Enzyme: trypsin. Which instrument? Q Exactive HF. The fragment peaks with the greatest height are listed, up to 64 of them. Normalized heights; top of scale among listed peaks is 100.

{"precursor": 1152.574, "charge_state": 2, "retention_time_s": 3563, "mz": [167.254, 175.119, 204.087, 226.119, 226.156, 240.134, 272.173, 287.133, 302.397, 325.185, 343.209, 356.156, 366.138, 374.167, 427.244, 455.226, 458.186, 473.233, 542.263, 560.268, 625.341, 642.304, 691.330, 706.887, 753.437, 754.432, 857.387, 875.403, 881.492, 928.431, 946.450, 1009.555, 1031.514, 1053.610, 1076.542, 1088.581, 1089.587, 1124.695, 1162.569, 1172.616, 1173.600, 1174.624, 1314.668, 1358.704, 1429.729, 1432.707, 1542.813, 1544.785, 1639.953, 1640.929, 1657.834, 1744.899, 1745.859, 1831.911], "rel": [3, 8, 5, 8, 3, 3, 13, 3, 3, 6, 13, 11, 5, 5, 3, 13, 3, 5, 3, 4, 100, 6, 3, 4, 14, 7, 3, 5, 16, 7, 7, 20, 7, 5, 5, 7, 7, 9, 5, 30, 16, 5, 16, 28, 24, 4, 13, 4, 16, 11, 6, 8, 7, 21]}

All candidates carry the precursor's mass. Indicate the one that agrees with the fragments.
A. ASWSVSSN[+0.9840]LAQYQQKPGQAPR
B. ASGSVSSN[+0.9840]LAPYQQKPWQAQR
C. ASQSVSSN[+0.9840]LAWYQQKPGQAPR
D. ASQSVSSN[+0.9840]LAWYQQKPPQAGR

Answer: C

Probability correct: 0.99
Identified fragments: y1 (175.119) | internal KP (226.156) | y2 (272.173) | b3 (287.133) | y3 (343.209) | b4-H2O (356.156) | b4 (374.167) | b5-H2O (455.226) | b5 (473.233) | b6-H2O (542.263) | b6 (560.268) | y6 (625.341) | y7 (753.437) | b9-H2O (857.387) | b9 (875.403) | y8 (881.492) | b10-H2O (928.431) | b10 (946.450) | y9 (1009.555) | y10 (1172.616) | y11 (1358.704) | y12 (1429.729) | y13 (1542.813) | y14 (1657.834) | y15 (1744.899) | y16 (1831.911)